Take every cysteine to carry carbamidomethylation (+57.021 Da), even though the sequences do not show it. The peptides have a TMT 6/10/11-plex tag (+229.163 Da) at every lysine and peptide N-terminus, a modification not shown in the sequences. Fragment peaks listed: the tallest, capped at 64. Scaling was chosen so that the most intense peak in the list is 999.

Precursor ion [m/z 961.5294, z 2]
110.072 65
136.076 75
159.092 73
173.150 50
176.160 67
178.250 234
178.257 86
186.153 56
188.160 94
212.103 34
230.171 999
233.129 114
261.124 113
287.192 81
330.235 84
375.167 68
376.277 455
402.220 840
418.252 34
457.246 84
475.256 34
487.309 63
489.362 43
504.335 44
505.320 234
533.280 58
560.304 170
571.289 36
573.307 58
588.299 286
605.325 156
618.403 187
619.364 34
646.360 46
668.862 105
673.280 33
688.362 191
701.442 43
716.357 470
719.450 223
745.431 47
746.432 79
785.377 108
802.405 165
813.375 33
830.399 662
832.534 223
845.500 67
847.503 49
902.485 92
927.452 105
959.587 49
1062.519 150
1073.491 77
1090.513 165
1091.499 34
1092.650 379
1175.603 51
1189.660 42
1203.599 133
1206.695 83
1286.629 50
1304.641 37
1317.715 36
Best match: GDWQNPYLTLEK (0.99)
Mods: only the fixed ones
Chemical formula: C83[13C]8H138N18[15N]2O25
Monoisotopic mass: 1921.0351 Da
Explained intensity: 78%
Assignments:
376.277  y1
505.320  y2
618.403  y3
719.450  y4
832.534  y5
1092.650  y7
1206.695  y8
287.192  b1
402.220  b2
588.299  b3
716.357  b4
830.399  b5
927.452  b6
1090.513  b7
1203.599  b8
1304.641  b9
487.309  y2-H2O
701.442  y4-H2O
1189.660  y8-NH3
1317.715  y9-NH3
813.375  b5-NH3
1073.491  b7-NH3
1286.629  b9-H2O
560.304  a3
688.362  a4
802.405  a5
1062.519  a7
1175.603  a8
212.103  internal NP
233.129  internal PY-CO
261.124  internal PY
375.167  internal NPY
475.256  internal PYLT
136.076  immonium Y
159.092  immonium W
230.171  tag ion

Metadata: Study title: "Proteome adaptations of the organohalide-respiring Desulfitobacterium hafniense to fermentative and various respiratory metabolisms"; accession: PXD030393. Organism: Desulfitobacterium hafniense DCB-2. Sample conditions: strain: DCB-2; material: cells; extract: OFF-Gel peptide fraction; fraction: 01. Digested with trypsin. Instrument = Orbitrap Fusion Lumos; fragmentation = HCD.